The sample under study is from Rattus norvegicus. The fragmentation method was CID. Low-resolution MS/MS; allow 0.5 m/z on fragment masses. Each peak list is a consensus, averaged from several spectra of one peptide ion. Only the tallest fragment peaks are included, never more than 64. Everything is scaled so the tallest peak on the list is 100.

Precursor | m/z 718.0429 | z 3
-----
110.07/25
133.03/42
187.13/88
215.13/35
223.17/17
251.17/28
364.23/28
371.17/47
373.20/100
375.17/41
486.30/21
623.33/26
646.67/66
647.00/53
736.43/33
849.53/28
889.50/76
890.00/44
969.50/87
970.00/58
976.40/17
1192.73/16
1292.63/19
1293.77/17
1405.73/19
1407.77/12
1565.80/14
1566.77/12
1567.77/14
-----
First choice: TIC[Carbamidomethyl]PLC[Carbamidomethyl]NTTELLLHIPEK [99%]
Share of listed intensity explained: 62%
Organism: Rattus norvegicus
Stretches of unproven order: T1-I2, P4-L5, N7-T8, T9-L11, P16-K18
Fragment ions: immonium H at 110.07 | a2 at 187.13 | b2 at 215.13 | y3 at 373.20 | b3 at 375.17 | y4 at 486.30 | y5 at 623.33 | y16^3 at 646.67 | y6 at 736.43 | y7 at 849.53 | y15^2 at 889.50 | y16^2 at 969.50 | y10 at 1192.73 | y12 at 1407.77 | y13 at 1567.77